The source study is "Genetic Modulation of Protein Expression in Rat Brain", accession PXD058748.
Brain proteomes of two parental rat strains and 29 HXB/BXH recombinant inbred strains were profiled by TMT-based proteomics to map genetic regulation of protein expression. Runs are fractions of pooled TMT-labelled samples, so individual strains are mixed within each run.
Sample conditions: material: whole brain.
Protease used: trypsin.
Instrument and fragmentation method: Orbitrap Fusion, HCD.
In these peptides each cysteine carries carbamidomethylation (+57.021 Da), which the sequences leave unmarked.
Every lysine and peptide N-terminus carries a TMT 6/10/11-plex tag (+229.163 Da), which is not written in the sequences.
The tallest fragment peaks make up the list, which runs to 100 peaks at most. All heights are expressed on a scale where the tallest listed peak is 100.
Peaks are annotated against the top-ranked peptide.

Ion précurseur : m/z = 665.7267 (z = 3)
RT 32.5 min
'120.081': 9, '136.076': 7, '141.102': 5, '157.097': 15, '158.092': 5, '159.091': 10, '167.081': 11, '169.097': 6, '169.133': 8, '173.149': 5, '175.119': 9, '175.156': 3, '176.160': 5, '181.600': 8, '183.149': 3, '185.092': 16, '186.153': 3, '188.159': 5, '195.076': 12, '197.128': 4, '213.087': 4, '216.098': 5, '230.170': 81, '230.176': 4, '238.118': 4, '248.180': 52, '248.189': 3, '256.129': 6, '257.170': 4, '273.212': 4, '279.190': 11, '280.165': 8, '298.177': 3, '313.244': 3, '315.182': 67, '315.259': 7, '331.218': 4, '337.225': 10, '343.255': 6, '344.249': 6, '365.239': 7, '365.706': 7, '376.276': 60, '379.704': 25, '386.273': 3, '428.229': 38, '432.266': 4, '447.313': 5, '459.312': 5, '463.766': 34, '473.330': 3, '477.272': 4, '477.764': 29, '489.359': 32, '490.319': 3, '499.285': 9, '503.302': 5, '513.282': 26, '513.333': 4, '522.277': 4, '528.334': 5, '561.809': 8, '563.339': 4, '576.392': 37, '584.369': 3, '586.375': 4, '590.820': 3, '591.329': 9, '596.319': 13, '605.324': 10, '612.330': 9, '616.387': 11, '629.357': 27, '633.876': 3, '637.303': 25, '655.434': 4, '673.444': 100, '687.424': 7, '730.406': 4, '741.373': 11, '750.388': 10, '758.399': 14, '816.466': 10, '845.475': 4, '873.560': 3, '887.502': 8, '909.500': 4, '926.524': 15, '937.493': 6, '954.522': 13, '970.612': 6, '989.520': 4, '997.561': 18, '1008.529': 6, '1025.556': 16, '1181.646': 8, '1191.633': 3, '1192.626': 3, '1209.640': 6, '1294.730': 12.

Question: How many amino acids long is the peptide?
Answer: A total of 14 residues.

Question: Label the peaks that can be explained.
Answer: 141.102 internal AP-CO | 157.097 internal PS-CO | 167.081 internal PS-H2O | 169.097 internal AP | 169.133 internal PV-CO | 185.092 internal PS | 197.128 internal PV | 230.170 intact tag | 238.118 internal APS-H2O | 256.129 internal APS | 280.165 internal PSI-H2O | 298.177 internal PSI | 315.182 b3++ | 337.225 y4++ | 376.276 y1 | 379.704 b4++ | 386.273 b1 | 428.229 b5++ | 477.764 b6++ | 489.359 y2 | 513.282 b7++ | 561.809 b8++ | 576.392 y3 | 596.319 b9-H2O++ | 605.324 b9++ | 612.330 b3-NH3 | 629.357 b3 | 655.434 y4-H2O | 673.444 y4 | 730.406 a4 | 741.373 b4-NH3 | 758.399 b4 | 873.560 y6 | 926.524 a6 | 937.493 b6-NH3 | 954.522 b6 | 970.612 y7 | 997.561 a7 | 1008.529 b7-NH3 | 1025.556 b7 | 1181.646 a9 | 1191.633 b9-H2O | 1192.626 b9-NH3 | 1209.640 b9

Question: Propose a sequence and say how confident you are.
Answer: RQDEPVAPSIPSLK
Chance of being right: 99%

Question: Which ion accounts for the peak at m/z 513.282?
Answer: m/z 513.282 corresponds to b7++, i.e. the first 7 residues (RQDEPVA), charge 2+.

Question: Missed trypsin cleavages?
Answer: Cleavage did not occur after R1; the total is 1.

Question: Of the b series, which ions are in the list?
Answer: b1, b3, b4, b5, b6, b7, b8 and b9.

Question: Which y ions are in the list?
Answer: y1, y2, y3, y4, y6 and y7.